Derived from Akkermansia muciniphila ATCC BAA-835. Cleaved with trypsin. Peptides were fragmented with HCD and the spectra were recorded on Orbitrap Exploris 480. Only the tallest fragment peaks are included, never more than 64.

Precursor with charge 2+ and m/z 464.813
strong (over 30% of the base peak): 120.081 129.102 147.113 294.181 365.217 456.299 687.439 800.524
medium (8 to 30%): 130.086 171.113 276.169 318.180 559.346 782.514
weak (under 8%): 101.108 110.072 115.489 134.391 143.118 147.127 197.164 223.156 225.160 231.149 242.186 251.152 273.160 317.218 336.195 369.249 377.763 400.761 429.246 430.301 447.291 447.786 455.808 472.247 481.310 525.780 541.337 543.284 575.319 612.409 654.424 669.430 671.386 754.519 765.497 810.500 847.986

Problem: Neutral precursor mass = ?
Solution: (m/z − 1.00728) × 2 = 927.611 Da.

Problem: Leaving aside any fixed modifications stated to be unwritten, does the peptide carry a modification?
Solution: Nope.

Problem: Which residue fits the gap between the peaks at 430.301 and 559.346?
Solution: The residue mass of glutamate (E) is 129.043, which matches the gap of 129.045.

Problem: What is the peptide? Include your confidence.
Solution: KLKELGLK 0.99

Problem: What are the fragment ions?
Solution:
m/z 101.108: a1
m/z 129.102: y1-H2O
m/z 130.086: y1-NH3
m/z 147.113: y1
m/z 225.160: b2-NH3
m/z 242.186: b2
m/z 317.218: y3
m/z 400.761: y7^2
m/z 430.301: y4
m/z 455.808: precursor-H2O^2
m/z 456.299: precursor-NH3^2
m/z 481.310: b4-H2O
m/z 541.337: y5-H2O
m/z 559.346: y5
m/z 612.409: b5
m/z 669.430: b6
m/z 687.439: y6
m/z 754.519: a7
m/z 782.514: b7
m/z 800.524: y7

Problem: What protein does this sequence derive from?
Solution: Carbamoyl phosphate synthase large chain (carB, B2UPH5), residues 866 to 873.